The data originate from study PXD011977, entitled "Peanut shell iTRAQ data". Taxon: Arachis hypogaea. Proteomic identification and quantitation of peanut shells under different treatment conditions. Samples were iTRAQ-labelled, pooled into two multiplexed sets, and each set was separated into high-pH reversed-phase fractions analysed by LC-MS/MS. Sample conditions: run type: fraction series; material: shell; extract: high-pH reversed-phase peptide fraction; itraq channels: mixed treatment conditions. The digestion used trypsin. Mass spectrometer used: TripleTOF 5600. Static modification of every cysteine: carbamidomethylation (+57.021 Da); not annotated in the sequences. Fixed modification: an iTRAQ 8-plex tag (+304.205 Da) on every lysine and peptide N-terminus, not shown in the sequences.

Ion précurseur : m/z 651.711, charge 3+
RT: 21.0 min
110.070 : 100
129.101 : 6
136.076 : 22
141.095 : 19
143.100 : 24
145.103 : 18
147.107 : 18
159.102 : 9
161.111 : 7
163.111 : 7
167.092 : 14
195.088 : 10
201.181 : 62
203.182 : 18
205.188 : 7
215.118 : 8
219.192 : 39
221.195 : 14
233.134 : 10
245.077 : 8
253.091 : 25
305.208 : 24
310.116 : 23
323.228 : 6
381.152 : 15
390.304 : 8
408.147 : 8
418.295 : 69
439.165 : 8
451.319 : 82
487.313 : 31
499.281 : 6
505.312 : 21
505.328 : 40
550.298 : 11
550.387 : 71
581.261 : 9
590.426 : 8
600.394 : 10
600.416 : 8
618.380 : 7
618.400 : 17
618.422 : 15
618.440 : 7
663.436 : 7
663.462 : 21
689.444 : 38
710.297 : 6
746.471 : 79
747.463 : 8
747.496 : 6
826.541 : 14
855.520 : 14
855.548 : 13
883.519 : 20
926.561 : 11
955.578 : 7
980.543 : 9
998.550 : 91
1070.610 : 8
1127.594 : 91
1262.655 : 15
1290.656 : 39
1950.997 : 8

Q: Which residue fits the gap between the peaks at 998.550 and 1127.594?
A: Peak-to-peak difference 129.044; matches glutamate (E), residue mass 129.043.

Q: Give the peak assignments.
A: 451.32 (y1 +K) | 550.39 (y2 +V) | 663.46 (y3 +I) | 826.54 (y4 +Y) | 955.58 (y5 +E) | 1070.61 (y6 +D) | 418.30 (b1 +I) | 505.33 (b2 +S) | 618.42 (b3 +L) | 689.44 (b4 +A) | 746.47 (b5 +G) | 883.52 (b6 +H) | 998.55 (b7 +D) | 1127.59 (b8 +E) | 1290.66 (b9 +Y) | 487.31 (b2-H2O) | 600.39 (b3-H2O) | 980.54 (b7-H2O) | 390.30 (a1) | 590.43 (a3) | 167.09 (internal-GH-CO) | 195.09 (internal-GH) | 245.08 (internal-DE) | 253.09 (internal-HD) | 310.12 (internal-GHD) | 381.15 (internal-AGHD) | 110.07 (immonium H) | 136.08 (immonium Y)

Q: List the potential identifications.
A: ISLAGHDEYIVK - 99%

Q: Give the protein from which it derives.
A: Ketol-acid reductoisomerase, chloroplastic (Ahy_A08g039902, A0A445BXM8), residues 95 to 106 (not unique: other genes encoding it, 3).